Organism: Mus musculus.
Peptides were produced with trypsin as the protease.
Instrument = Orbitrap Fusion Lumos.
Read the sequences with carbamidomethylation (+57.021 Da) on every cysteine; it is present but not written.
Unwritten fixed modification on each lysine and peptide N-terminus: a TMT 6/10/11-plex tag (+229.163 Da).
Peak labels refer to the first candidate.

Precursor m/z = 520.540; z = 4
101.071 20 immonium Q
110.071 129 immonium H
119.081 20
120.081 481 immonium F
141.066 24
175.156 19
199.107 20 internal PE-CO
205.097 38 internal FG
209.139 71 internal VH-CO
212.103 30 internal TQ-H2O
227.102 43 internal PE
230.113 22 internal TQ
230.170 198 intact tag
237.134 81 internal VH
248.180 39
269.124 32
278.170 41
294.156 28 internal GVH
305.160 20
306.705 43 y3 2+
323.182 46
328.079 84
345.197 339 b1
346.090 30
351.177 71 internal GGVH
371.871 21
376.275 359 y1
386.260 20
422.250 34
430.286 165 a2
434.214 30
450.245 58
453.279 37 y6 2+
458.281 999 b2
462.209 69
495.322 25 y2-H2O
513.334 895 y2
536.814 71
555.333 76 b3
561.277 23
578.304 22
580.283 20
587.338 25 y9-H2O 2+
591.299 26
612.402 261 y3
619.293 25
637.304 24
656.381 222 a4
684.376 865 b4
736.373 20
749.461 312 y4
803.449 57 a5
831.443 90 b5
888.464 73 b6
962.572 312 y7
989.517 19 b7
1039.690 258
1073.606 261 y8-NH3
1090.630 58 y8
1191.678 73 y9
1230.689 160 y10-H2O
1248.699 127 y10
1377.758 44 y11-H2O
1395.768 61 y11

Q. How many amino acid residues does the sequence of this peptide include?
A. A total of 15 residues.

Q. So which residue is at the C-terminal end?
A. Lysine, K.

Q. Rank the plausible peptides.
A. DLPEFGTQGGVHVHK
Reliability: 0.99

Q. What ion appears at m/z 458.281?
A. At m/z 458.281 the ion is b2, which denotes the first 2 residues (DL), charge 1+.

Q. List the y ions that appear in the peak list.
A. y1, y2, y3, y4, y6, y7, y8, y9, y10 and y11.